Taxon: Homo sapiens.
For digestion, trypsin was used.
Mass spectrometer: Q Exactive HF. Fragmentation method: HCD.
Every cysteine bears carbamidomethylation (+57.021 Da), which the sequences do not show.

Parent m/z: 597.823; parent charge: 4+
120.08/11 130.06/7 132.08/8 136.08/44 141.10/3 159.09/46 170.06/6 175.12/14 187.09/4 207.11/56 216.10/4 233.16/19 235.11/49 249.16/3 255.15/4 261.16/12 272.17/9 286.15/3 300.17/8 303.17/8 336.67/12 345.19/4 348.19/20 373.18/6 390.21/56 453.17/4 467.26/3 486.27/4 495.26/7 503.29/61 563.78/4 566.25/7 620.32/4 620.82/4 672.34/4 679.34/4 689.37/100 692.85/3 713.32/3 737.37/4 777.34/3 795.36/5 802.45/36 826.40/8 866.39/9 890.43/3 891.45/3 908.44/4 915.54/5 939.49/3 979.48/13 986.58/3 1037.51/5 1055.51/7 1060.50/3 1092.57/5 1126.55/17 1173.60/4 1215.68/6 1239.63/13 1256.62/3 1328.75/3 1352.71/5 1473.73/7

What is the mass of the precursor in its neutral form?
The m/z less the proton mass (1.00728), all multiplied by 4, is 2387.263 Da.

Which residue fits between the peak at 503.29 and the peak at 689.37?
It works out to 186.08, which fits tryptophan (W) (residue mass 186.08).

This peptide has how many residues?
20 amino acid residues.

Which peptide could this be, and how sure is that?
AYIFIDEAHITQALIWLSQR [99%]

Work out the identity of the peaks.
120.08: imm F, 136.08: imm Y, 159.09: imm W, 175.12: y1, 207.11: a2, 216.10: internal SQ, 233.16: internal IF-CO, 235.11: b2, 261.16: internal IF, 272.17: internal IW-CO, 286.15: y2-NH3, 300.17: internal IW, 303.17: y2, 336.67: y5-NH3(2+), 345.19: y5(2+), 348.19: b3, 373.18: y3-NH3, 390.21: y3, 453.17: internal DEAH, 467.26: a4, 486.27: y4-NH3, 495.26: b4, 503.29: y4, 672.34: y5-NH3, 689.37: y5, 692.85: b12-H2O(2+), 737.37: b13(2+), 802.45: y6, 915.54: y7, 986.58: y8, 1060.50: b9, 1173.60: b10, 1215.68: y10, 1256.62: b11-H2O, 1473.73: b13

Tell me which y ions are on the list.
y1, y2, y3, y4, y5, y6, y7, y8 and y10.

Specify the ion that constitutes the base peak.
The peak at m/z 689.37 comes from y5, that is, the last 5 residues (WLSQR), charge 1+.

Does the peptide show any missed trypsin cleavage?
The peptide contains none.